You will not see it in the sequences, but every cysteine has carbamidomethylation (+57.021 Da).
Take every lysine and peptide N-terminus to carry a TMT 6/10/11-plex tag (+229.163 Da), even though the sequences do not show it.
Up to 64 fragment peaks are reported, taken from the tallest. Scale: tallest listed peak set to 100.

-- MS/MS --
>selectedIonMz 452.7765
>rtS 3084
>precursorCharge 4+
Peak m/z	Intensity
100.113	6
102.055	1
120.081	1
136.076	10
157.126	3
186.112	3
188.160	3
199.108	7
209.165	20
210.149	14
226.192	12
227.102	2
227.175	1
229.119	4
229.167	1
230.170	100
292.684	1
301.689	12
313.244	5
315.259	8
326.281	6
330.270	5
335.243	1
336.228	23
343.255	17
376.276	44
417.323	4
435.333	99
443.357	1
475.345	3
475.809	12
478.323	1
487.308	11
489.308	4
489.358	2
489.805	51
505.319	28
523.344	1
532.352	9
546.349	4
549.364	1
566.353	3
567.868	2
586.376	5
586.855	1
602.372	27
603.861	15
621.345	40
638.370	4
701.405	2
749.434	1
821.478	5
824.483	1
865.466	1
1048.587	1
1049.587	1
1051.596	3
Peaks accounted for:
376.276,y1 +K
505.319,y2 +E
602.372,y3 +P
301.689,y3^2
343.255,b1 +L
621.345,b3 +YD
489.805,b4^2 +K
546.349,b5^2 +I
603.861,b6^2 +D
487.308,y2-H2O
292.684,y3-H2O^2
315.259,a1
478.323,a2
199.108,int. PE-CO
227.102,int. PE
229.119,int. ID
586.376,int. DKI
701.405,int. DKID
102.055,imm. E
136.076,imm. Y
230.170,whole tag
Suggested sequence: LYDKIDPEK, confident, 99%
Modifications: only the fixed ones
Molecular formula: C75[13C]12H141N14[15N]3O23
Theoretical neutral mass: 1807.0700 Da
Error: +3.8 ppm
Matched intensity: 59%
Cleavages seen: 7 of 8
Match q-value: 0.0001
Protein match: Acyl carrier protein, mitochondrial (Ndufab1, Q9CR21)
Location: 89-97
Organism: Mus musculus
Residues the ladder does not order: Y2-D3

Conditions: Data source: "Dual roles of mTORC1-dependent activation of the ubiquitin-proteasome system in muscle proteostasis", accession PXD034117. The material is from Mus musculus. Experimental condition: material: skeletal muscle. Proteins were proteolysed with trypsin. Instrument: Q Exactive HF.